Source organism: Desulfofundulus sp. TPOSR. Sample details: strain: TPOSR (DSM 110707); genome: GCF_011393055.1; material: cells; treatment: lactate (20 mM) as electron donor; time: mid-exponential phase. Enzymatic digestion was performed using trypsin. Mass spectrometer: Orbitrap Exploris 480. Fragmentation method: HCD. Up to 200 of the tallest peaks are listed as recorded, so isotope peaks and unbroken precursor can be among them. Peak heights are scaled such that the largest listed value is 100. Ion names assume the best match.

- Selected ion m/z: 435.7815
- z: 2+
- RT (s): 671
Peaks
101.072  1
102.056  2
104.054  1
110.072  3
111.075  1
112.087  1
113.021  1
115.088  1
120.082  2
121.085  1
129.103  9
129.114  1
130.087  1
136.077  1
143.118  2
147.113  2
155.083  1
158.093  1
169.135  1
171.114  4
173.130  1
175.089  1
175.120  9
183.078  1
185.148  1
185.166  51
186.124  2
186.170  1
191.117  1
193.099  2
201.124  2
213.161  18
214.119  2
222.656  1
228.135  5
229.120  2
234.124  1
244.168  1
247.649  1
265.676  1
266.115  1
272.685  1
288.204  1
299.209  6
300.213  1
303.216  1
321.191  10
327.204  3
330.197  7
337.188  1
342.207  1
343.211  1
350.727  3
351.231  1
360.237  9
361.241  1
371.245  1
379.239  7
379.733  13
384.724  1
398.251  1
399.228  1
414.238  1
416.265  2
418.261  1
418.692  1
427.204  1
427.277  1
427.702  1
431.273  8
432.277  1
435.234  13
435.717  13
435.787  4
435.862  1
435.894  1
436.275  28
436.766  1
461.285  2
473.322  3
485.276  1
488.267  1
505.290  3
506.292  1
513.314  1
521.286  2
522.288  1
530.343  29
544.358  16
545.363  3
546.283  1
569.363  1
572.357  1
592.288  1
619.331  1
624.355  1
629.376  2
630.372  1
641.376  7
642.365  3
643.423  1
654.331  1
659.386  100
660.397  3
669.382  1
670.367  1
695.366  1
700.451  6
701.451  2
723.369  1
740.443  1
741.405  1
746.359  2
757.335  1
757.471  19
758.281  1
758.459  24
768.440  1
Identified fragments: [(147.113, "y1"), (303.216, "y2"), (360.237, "y3"), (431.273, "y4"), (544.358, "y5"), (272.685, "y5^2+"), (643.423, "y6"), (700.451, "y7"), (350.727, "y7^2+"), (757.471, "y8"), (379.239, "y8^2+"), (171.114, "b2"), (228.135, "b3"), (327.204, "b4"), (129.103, "y1-18"), (130.087, "y1-17"), (740.443, "y8-17"), (143.118, "a2"), (299.209, "a4"), (214.119, "int GGV"), (398.251, "int LAGR"), (112.087, "imm. R-17"), (129.114, "imm. R"), (300.213, "a4 iso1"), (351.231, "y7^2+ iso1"), (361.241, "y3 iso1"), (432.277, "y4 iso1"), (545.363, "y5 iso1"), (701.451, "y7 iso1")]
Proposed peptides: {"IGGVLAGRK": "high"}
Mods: none | Chemical formula: C38H71N13O10 | Theoretical neutral mass: 869.5447 Da | Matched intensity: 22% | Bonds covered: 8 of 8 | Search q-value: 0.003 | Protein match: Ferredoxin oxidoreductase (GFC01_08280, A0A6N7IS17) | Location: 72-80 | Measured neutral mass: 869.548 Da | Specificity: one end was not made by the enzyme | Order not shown by the fragments: none